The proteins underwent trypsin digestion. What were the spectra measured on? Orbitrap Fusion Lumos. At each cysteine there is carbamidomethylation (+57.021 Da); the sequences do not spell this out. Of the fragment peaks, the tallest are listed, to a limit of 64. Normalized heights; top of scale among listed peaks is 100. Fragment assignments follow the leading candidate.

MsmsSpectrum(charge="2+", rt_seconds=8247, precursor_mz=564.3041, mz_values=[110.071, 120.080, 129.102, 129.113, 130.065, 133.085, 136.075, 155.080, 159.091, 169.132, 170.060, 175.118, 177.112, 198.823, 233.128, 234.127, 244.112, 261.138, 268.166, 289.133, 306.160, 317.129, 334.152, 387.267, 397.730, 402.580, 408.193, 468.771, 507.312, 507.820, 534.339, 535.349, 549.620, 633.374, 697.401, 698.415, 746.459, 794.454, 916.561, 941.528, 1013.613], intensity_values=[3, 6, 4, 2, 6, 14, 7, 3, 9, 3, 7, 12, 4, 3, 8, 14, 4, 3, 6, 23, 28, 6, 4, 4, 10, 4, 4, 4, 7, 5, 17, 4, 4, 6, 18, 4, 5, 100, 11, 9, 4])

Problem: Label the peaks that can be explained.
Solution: y1 (175.118) | y3 (387.267) | y4 (534.339) | y5 (697.401) | y6 (794.454) | y6²⁺ (397.730) | y7 (941.528) | b2 (334.152) | a2 (306.160) | int FPY (408.193) | imm. F (120.080) | imm. R (129.113) | imm. Y (136.075) | imm. W (159.091)

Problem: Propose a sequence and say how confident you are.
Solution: WFPYFLVR
Match confidence: 99%
Other candidates: none

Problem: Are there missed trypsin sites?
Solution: No.

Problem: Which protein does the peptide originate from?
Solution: Thiol S-methyltransferase TMT1A (TMT1A, Q9H8H3), residues 35 to 42.

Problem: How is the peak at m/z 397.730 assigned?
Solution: The ion at m/z 397.730 is y6²⁺, corresponding to the last 6 residues (PYFLVR), charge 2+.